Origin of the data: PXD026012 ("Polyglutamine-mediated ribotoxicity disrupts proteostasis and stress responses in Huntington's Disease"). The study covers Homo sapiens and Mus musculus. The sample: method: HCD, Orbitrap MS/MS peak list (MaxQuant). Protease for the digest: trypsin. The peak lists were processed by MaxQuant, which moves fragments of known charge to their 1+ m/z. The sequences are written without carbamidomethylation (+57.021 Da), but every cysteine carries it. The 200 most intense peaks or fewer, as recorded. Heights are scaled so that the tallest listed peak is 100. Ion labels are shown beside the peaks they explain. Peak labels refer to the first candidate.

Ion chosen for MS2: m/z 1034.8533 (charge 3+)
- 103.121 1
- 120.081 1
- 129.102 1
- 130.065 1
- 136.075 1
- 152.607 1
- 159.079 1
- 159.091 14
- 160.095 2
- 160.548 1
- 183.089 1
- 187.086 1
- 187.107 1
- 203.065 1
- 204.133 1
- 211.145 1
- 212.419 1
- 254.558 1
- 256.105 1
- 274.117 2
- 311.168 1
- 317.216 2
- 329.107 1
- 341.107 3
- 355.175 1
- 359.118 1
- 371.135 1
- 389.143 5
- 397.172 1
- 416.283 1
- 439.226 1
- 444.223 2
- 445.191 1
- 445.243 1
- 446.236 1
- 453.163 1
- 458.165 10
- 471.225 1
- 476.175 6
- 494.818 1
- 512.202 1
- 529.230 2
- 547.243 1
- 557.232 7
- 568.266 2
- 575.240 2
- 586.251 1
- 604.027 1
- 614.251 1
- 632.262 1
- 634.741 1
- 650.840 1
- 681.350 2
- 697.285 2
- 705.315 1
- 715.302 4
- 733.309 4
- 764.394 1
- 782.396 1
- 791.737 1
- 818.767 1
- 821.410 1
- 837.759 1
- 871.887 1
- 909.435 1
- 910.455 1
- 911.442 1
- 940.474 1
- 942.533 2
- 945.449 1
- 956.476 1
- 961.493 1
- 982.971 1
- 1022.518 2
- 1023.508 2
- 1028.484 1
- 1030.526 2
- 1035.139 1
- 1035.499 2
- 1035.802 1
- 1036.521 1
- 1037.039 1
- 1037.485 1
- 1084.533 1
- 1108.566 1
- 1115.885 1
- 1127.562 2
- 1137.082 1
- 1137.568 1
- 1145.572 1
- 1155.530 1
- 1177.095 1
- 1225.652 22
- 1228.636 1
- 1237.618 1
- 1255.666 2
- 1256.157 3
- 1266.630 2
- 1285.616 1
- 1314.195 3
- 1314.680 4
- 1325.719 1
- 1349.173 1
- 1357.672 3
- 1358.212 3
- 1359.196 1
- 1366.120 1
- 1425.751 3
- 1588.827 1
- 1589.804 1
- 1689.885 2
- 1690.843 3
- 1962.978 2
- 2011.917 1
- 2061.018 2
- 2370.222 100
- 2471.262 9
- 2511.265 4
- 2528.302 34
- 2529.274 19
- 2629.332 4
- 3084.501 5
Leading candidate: no confident match
Precursor neutral mass: 3101.538 Da